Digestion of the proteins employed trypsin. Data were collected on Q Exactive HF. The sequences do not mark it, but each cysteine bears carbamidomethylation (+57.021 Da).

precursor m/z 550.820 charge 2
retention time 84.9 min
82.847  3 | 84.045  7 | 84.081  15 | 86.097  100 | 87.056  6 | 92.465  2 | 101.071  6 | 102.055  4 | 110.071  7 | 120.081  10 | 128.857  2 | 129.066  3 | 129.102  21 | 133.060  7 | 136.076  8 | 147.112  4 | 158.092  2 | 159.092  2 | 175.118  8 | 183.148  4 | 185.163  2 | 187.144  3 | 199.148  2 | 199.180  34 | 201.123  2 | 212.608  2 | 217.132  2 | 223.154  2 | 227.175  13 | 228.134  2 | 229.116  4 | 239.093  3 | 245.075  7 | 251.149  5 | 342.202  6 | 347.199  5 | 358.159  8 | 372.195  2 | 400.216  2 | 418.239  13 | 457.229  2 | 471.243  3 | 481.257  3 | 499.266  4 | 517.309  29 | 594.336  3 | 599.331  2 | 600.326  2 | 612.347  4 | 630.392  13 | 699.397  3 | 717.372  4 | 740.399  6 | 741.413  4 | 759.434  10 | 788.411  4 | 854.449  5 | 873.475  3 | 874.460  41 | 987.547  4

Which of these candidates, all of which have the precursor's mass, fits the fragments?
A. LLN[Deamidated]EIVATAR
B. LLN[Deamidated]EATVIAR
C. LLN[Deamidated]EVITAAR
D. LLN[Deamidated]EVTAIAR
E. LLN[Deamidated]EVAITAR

Option A, LLN[Deamidated]EIVATAR. Looking at matched b and y ions, we get 11 for A, 8 for B, 9 for C, 8 for D and 9 for E.

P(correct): 0.99
Identified fragments: 84.045 [immonium E-H2O]; 86.097 [immonium L/I]; 102.055 [immonium E]; 158.092 [y1-NH3]; 175.118 [y1]; 199.180 [a2]; 201.123 [int LN[Deamidated]-CO]; 227.175 [b2]; 229.116 [int LN[Deamidated]]; 245.075 [int N[Deamidated]E]; 342.202 [b3]; 347.199 [y3]; 358.159 [int LN[Deamidated]E]; 418.239 [y4]; 457.229 [int N[Deamidated]EIV]; 471.243 [b4]; 517.309 [y5]; 630.392 [y6]; 759.434 [y7]; 874.460 [y8]; 987.547 [y9]